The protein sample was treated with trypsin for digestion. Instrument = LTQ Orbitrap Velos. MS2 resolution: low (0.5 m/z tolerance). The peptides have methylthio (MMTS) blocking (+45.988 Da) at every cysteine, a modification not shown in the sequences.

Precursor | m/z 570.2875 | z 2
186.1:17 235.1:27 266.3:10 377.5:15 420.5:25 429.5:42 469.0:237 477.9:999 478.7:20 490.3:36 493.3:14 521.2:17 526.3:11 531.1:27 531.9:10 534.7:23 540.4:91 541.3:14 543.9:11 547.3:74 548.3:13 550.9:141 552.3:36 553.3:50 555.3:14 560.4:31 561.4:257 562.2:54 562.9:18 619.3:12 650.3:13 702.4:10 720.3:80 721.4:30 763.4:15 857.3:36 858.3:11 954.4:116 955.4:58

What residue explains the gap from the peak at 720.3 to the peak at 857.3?
Observed 137.0, residue mass 137.1, matched to histidine (H).

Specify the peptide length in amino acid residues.
10 residues in total.

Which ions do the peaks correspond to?
490.3 y4 | 720.3 y6 +TE | 857.3 y7 +H | 954.4 y8 +P | 477.9 y8++ | 534.7 y9++ +N | 186.1 b2 +AN | 521.2 b5 +PHT | 650.3 b6 +E | 469.0 y8-H2O++ | 561.4 prec-H2O++ | 721.4 y6 isotope | 858.3 y7 isotope | 955.4 y8 isotope

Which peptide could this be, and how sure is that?
ANPHTEITEK
Conf.: 99%
Competing matches: none

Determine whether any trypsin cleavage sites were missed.
Count: 0.

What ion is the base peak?
The peak at m/z 477.9 is the ion y8++, which here means the last 8 residues (PHTEITEK), charge 2+.

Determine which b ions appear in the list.
b2, b5 and b6.